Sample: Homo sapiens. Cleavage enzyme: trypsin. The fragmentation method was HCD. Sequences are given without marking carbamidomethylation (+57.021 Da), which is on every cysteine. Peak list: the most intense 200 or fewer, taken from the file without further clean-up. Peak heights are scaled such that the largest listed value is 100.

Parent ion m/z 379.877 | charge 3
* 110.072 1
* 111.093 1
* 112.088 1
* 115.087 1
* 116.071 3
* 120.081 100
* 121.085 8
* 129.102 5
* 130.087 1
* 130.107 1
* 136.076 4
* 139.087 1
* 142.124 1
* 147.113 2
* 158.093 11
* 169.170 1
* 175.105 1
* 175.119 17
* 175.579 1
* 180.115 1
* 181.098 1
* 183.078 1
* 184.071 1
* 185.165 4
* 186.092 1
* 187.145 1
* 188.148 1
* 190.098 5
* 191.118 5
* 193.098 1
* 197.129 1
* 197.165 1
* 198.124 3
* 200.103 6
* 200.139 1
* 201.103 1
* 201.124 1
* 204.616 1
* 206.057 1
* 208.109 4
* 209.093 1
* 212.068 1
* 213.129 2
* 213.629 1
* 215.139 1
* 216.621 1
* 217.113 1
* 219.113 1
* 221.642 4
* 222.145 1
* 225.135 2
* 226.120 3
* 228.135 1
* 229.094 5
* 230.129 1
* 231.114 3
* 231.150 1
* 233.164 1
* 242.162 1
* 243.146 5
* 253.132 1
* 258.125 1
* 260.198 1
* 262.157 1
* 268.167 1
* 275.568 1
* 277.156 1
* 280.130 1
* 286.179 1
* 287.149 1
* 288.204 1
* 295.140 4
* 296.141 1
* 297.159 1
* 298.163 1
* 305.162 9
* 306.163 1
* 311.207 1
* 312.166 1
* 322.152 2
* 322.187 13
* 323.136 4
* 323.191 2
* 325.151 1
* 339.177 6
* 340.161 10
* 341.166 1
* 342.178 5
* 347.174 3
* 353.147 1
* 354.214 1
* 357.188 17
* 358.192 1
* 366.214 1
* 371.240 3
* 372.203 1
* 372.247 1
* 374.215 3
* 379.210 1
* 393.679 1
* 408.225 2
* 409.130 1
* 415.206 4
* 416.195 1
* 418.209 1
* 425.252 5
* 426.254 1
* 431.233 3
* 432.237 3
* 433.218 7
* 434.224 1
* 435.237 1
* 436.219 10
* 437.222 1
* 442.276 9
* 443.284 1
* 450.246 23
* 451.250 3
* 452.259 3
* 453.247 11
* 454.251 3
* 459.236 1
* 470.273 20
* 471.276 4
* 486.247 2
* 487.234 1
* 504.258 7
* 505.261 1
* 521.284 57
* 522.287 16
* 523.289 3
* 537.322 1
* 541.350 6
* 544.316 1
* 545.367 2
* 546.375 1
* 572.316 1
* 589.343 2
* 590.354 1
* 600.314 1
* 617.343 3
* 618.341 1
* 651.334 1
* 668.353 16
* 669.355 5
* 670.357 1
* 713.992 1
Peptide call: KNNIFAQFR - almost certain, 99%
Mods: none | Monoisotopic mass: 1136.6091 Da | Bonds covered: 7 of 8 | Organism: Homo sapiens | Precursor neutral mass: 1136.609 Da | Residues whose order the peaks leave open: K1-N2
Peak assignments:
175.119	y1
322.187	y2
450.246	y3
521.284	y4
668.353	y5
243.146	b2
357.188	b3
470.273	b4
617.343	b5
158.093	y1-17
305.162	y2-17
432.237	y3-18
433.218	y3-17
217.113	y3-17^2
504.258	y4-17
225.135	b2-18
226.120	b2-17
339.177	b3-18
340.161	b3-17
452.259	b4-18
453.247	b4-17
600.314	b5-17
442.276	a4
589.343	a5
191.118	internal FA-28
200.103	internal AQ
200.139	internal NI-28
219.113	internal FA
228.135	internal NI
229.094	internal NN
342.178	internal NNI
347.174	internal FAQ
112.088	imm. R-17
120.081	imm. F
121.085	imm. F isotope
306.163	y2-17 isotope
323.191	y2 isotope
341.166	b3-17 isotope
358.192	b3 isotope
434.224	y3-17 isotope
451.250	y3 isotope
454.251	b4-17 isotope
471.276	b4 isotope
505.261	y4-17 isotope
522.287	y4 isotope
523.289	y4 2nd isotope
618.341	b5 isotope
669.355	y5 isotope
670.357	y5 2nd isotope